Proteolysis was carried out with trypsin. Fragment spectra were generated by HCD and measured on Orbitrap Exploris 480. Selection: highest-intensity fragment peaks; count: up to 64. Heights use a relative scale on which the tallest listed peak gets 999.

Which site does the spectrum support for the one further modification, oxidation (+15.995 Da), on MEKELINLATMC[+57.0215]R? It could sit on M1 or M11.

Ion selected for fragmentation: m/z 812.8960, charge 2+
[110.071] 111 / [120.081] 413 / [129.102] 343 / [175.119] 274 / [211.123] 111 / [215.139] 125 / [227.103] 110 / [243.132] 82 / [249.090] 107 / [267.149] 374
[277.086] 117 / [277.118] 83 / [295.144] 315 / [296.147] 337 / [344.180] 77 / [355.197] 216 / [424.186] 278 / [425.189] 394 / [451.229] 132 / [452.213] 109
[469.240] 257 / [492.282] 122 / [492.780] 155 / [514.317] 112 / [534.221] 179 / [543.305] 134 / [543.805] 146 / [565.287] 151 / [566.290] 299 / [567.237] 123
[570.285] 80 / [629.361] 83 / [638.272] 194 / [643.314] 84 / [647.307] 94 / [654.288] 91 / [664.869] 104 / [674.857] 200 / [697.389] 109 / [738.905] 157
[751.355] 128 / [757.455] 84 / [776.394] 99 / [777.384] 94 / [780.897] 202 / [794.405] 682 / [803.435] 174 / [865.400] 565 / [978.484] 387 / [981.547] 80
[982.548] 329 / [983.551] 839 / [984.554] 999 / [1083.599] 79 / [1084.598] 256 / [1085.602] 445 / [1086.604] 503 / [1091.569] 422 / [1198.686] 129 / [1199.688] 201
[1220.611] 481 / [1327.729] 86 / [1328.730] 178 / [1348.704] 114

The modification is on M1: M[+15.9949]EKELINLATMC[+57.0215]R. y7 at 865.400, y9 at 1091.569 and y10 at 1220.611 can be matched with the modification on M1, but not with it on M11.

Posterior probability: 99%
Peak identities: y1 = 175.119, a2 = 249.090, b2 = 277.086, b4 = 534.221, y4 = 567.237, y5 = 638.272, b5 = 647.307, y11(2+) = 674.857, y6 = 751.355, precursor-CH4SO(2+) = 780.897, y7 = 865.400, y8 = 978.484, y9 = 1091.569, y10 = 1220.611, y11 = 1348.704